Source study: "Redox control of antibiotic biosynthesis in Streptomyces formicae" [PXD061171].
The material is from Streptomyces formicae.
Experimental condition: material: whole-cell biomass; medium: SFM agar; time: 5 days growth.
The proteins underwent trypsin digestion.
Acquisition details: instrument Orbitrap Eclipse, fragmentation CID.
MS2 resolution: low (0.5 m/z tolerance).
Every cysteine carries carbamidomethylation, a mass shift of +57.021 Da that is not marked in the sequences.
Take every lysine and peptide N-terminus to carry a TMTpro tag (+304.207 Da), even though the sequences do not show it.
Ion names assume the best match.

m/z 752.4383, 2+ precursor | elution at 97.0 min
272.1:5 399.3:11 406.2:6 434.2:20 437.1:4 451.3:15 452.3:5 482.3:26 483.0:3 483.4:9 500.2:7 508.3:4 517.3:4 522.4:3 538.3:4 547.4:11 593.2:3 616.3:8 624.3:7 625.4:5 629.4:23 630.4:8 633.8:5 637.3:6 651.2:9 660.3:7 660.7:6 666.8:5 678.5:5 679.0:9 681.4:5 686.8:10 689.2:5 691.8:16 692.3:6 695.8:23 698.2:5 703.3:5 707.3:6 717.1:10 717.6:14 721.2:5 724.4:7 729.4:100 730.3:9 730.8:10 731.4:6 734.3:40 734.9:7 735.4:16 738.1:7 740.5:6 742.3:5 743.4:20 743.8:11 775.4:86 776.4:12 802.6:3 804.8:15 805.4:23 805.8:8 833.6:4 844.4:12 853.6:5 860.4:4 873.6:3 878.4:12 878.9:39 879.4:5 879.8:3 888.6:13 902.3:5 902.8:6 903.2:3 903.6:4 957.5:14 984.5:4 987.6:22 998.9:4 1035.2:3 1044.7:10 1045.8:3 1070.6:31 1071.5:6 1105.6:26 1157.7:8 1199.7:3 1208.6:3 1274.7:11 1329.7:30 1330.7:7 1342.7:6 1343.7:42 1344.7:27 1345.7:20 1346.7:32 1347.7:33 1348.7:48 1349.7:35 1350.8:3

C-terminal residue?
Arginine (R)

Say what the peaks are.
y2-H2O at 272.1; a1 at 406.2; b1 at 434.2; y5-NH3 at 500.2; y5 at 517.3; b2 at 547.4; y6 at 616.3; y7 at 729.4; y7 isotope at 730.3; p-H2O++ at 743.4; b4 at 775.4; b4 isotope at 776.4; y8 at 844.4; b5 at 888.6; y9 at 957.5; b6 at 987.6; b7 at 1044.7; b7 isotope at 1045.8; y10 at 1070.6; y10 isotope at 1071.5; b8 at 1157.7; b10 at 1329.7; b10 isotope at 1330.7

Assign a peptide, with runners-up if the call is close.
ELLDLVGLGDR (0.99)

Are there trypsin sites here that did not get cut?
No, none.

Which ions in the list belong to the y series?
y5, y6, y7, y8, y9 and y10.

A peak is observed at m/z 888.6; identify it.
What appears at m/z 888.6 is b5, namely the first 5 residues (ELLDL), charge 1+.

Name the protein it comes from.
Putative AMINO-ACID ATP-BINDING ABC TRANSPORTER PROTEIN (KY5_2975, A0A291Q941), residues 149 to 159 (other genes whose proteins hold it: 1).